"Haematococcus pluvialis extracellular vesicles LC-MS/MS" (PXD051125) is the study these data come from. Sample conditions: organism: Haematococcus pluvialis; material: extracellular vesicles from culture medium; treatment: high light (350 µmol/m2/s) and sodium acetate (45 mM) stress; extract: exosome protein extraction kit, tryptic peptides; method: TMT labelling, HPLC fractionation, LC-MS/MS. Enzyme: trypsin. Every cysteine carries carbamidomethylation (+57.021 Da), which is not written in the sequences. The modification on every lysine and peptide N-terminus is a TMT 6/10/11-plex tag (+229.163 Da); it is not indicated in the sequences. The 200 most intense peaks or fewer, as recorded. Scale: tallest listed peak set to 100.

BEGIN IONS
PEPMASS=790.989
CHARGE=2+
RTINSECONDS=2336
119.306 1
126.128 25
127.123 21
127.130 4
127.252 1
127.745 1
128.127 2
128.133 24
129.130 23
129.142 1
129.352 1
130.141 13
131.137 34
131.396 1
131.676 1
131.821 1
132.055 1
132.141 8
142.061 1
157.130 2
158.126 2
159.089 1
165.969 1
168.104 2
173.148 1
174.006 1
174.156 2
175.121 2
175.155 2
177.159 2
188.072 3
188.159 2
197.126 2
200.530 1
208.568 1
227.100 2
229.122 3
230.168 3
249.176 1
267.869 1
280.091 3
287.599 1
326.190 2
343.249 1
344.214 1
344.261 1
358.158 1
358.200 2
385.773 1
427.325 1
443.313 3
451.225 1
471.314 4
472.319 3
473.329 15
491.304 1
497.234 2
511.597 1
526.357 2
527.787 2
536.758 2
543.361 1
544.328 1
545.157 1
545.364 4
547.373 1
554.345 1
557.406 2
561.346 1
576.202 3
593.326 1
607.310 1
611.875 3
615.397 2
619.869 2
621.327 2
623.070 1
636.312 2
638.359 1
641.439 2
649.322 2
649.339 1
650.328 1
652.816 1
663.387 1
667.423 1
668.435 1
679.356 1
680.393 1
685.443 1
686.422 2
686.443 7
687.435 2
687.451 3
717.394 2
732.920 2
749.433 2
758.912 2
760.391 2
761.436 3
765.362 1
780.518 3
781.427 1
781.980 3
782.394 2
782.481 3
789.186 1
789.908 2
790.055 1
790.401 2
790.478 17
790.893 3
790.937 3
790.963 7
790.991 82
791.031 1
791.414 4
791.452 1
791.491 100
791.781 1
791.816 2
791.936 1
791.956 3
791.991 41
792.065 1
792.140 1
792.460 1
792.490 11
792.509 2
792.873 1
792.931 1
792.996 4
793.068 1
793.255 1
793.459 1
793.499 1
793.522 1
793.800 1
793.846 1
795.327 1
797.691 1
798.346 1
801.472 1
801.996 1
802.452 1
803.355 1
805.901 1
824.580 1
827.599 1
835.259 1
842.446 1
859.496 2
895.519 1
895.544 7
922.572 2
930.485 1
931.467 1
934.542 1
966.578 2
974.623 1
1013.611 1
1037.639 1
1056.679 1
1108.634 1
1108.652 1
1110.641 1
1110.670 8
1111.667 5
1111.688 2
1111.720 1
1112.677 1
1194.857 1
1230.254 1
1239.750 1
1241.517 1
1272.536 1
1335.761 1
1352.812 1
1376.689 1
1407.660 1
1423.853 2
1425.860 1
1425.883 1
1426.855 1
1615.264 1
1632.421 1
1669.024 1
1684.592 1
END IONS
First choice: LQPVLDAAAPK
Certainty: very high, 99%
Also possible: none
Molecular formula: C67[13C]8H127N15[15N]2O19
Calculated mass: 1579.9703 Da
Intensity explained: 45%
Bond coverage: 9 of 10
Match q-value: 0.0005
Precursor neutral mass: 1579.963 Da
Stretches of unproven order: P10-K11
Fragment ions:
m/z 790.991: p 2+
m/z 131.137: reporter ion
m/z 126.128: reporter ion
m/z 128.133: reporter ion
m/z 129.130: reporter ion
m/z 127.123: reporter ion
m/z 473.329: y2
m/z 130.141: reporter ion
m/z 1110.670: y9
m/z 686.443: y5
m/z 895.544: b6
m/z 1111.667: y9 iso1
m/z 471.314: b2
m/z 127.130: reporter ion
m/z 782.481: p-H2O 2+ iso1
m/z 781.980: p-H2O 2+
m/z 443.313: a2
m/z 780.518: b5
m/z 687.451: y5 iso1
m/z 615.397: y4
m/z 526.357: y3-H2O
m/z 966.578: b7
m/z 128.127: reporter ion
m/z 619.869: y10 2+
m/z 667.423: b4
m/z 1108.652: b9
m/z 1112.677: y9 iso2
m/z 343.249: b1
m/z 1013.611: y8
m/z 801.472: y6
m/z 1037.639: b8
m/z 129.142: reporter ion